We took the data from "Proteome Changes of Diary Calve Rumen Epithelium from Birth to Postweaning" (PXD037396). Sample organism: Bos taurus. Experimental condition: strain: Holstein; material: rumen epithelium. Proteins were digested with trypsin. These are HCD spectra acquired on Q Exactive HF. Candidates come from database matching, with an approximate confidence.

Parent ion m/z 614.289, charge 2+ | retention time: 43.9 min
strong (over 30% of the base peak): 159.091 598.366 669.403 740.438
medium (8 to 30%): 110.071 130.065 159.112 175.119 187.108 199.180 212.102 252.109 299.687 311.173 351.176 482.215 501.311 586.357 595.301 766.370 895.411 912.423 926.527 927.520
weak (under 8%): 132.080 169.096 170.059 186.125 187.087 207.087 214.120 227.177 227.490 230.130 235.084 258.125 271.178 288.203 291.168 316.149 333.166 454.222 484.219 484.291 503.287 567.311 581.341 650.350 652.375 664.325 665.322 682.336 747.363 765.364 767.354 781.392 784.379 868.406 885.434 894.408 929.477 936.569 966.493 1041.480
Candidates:
  SVEMMFLNEK - fairly high
Modifications: none
Calculated mass: 1226.5675 Da
Intensity explained: 14%
Precursor neutral mass: 1226.563 Da
Residues whose order the peaks leave open: S1-V2, L7-K10
Ion assignments:
503.287	y4
650.350	y5
781.392	y6
912.423	y7
1041.480	y8
187.108	b2
316.149	b3
894.408	y7-18
895.411	y7-17
169.096	b2-18
159.112	a2
Likely interfering peptide: HNVMISTEWAAPNVLR (3+), giving y1 175.119, b2 252.109, y2 288.203, b3 351.176, b4 482.215, y4 501.311, b5 595.301, y5 598.366, y6 669.403, b6 682.336, y7 740.438, y8 926.527